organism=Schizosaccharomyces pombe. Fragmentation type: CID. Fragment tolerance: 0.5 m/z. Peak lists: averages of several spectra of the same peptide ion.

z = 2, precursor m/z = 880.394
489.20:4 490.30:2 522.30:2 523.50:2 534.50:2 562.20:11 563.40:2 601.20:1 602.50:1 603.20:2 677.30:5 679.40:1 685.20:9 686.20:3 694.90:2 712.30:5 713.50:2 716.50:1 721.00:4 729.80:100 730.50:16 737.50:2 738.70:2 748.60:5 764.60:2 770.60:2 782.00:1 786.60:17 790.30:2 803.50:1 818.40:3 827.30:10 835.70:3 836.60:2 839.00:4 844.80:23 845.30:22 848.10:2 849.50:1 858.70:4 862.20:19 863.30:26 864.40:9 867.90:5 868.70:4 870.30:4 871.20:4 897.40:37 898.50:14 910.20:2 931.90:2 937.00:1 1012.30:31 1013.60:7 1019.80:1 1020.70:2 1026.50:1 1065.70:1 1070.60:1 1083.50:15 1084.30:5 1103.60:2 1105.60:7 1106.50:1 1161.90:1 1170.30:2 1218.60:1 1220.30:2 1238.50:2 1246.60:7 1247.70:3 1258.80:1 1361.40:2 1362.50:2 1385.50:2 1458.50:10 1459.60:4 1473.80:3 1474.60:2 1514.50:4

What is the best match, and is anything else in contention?
1. STLPDYADPDYFEAR - 0.99

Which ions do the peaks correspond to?
y4 at 522.30; y5 at 685.20; y7 at 897.40; y8 at 1012.30; y9 at 1083.50; y10 at 1246.60; y12 at 1458.50; y12 2+ at 729.80; y13 2+ at 786.60; b6 at 677.30; b8 at 863.30; b12 at 1385.50; b13 at 1514.50; b8-H2O at 845.30; y5 isotope at 686.20; b8 isotope at 864.40; y7 isotope at 898.50; y9 isotope at 1084.30; y10 isotope at 1247.70; y12 isotope at 1459.60

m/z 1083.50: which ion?
The signal at m/z 1083.50 is annotated y9: the last 9 residues (ADPDYFEAR), charge 1+.

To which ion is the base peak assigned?
mz=729.80; ion=y12 2+; description=the last 12 residues (PDYADPDYFEAR), charge 2+

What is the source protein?
Serine/threonine-protein kinase ppk21 (ppk21, Q9Y7J6), residues 12 to 26.